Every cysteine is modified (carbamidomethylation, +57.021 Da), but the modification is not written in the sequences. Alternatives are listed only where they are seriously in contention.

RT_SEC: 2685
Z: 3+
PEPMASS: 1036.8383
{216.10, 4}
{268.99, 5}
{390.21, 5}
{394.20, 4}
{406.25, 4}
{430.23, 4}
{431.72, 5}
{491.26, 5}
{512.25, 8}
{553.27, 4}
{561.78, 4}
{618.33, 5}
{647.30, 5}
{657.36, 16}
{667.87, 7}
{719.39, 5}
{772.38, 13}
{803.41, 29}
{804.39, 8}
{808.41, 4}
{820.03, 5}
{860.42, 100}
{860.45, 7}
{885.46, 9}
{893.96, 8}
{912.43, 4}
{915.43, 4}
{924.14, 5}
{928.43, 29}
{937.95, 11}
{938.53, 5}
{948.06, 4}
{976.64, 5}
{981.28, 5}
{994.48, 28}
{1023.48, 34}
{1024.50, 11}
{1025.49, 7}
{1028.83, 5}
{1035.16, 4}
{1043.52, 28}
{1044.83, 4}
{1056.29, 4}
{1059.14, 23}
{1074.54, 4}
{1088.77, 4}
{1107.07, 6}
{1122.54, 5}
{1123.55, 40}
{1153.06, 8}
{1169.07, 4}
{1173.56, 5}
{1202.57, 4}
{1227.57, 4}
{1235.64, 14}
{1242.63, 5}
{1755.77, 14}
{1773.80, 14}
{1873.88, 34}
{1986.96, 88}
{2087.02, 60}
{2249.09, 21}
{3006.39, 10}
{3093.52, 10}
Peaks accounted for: y3+ at 390.21, y4+ at 491.26, y7+ at 803.41, y8+ at 860.42, y9+ at 1023.48, y9++ at 512.25, y10+ at 1122.54, y10++ at 561.78, y11+ at 1235.64, y11++ at 618.33, y12++ at 667.87, y22++ at 1169.07, b3+ at 216.10, b5+ at 430.23, b8+ at 657.36, b9+ at 772.38, b10+ at 885.46, b20+ at 1873.88, b21+ at 1986.96, b23+ at 2249.09, y10-NH3++ at 553.27
Putative IDs:
* GSALTGGLDLN(+0.98)GDGDTLDTVLVYGPNTTNTR: 0.75
Measured neutral mass: 3107.493 Da

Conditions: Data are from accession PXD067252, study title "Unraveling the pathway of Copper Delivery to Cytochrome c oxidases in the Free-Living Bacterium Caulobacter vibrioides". This one is from Caulobacter vibrioides NA1000. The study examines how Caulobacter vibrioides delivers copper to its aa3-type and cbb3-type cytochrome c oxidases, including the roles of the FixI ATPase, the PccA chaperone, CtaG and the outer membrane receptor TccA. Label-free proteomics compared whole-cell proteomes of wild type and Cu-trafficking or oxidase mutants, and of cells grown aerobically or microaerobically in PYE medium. Experimental condition: strain: NA1000; material: whole cells. Enzyme: trypsin. The mass spectrometer was timsTOF Pro.